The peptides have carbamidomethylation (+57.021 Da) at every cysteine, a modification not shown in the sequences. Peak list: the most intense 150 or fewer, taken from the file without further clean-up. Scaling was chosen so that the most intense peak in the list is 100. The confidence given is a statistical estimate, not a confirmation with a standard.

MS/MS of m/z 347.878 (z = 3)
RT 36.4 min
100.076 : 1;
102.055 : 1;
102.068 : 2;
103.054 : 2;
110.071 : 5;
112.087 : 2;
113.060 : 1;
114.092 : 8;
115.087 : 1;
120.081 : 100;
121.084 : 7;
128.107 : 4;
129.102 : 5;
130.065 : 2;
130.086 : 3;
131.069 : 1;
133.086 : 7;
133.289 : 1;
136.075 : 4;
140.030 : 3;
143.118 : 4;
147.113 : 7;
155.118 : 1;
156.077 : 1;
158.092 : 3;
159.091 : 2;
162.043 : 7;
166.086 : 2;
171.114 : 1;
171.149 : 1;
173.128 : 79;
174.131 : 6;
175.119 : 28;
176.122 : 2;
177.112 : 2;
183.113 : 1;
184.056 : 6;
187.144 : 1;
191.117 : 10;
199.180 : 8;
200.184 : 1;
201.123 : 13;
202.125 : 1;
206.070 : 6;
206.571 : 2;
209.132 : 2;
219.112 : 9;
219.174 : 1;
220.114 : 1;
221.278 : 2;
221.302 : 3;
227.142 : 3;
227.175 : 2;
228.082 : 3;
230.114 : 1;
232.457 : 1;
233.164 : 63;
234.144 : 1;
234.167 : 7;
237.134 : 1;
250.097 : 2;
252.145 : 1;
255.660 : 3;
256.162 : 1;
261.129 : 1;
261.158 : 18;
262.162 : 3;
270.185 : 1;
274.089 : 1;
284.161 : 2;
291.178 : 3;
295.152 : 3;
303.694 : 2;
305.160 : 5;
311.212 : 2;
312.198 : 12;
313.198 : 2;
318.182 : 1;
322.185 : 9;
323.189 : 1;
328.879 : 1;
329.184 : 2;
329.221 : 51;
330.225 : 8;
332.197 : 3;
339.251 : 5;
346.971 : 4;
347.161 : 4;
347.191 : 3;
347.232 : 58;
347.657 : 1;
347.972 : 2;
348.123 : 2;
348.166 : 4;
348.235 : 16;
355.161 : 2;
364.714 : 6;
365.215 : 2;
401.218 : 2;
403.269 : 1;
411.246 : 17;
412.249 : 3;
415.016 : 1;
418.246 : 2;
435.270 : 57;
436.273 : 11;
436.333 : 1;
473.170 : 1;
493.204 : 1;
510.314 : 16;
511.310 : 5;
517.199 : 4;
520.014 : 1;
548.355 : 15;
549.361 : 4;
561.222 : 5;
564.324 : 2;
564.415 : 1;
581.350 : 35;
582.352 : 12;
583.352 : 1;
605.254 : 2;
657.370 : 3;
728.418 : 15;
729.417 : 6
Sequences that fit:
1. SLIFAVVHR, 99%
Mods: none
Molecular formula: C49H80N14O11
Share of listed intensity explained: 54%
Cleavages seen: 6 of 8
Neutral mass: 1040.612 Da
Residues the ladder does not order: S1-L2, V7-H8
Assigned peaks: 110.071 is immonium H, 112.087 is immonium R-NH3, 120.081 is immonium F, 121.084 is immonium F isotope, 143.118 is int(AV-CO), 158.092 is y1-NH3, 171.114 is int(AV), 173.128 is a2, 174.131 is a2 isotope, 175.119 is y1, 176.122 is y1 isotope, 183.113 is b2-H2O, 191.117 is int(FA-CO), 199.180 is int(LI-CO), 200.184 is int(LI-CO) isotope, 201.123 is b2, 202.125 is b2 isotope, 219.112 is int(FA), 220.114 is int(FA) isotope, 227.175 is int(LI), 233.164 is int(IF-CO), 234.167 is int(IF-CO) isotope, 237.134 is int(VH), 255.660 is y4++, 256.162 is y4++ isotope, 261.158 is int(IF), 262.162 is int(IF) isotope, 291.178 is y5++, 295.152 is y2-NH3, 318.182 is int(FAV), 332.197 is int(IFA), 364.714 is y6++, 365.215 is y6++ isotope, 411.246 is y3, 412.249 is y3 isotope, 510.314 is y4, 564.324 is y5-NH3, 581.350 is y5, 582.352 is y5 isotope, 583.352 is y5 2nd isotope, 728.418 is y6, 729.417 is y6 isotope

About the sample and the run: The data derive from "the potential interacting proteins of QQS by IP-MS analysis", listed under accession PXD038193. The sample derives from Arabidopsis thaliana. Recorded for this sample: material: anthers; time: flower stage 12-15; genotype: wild type; extract: anti-FLAG immunoprecipitation. The digest was prepared with trypsin. The instrument was LTQ, and the fragmentation method was HCD.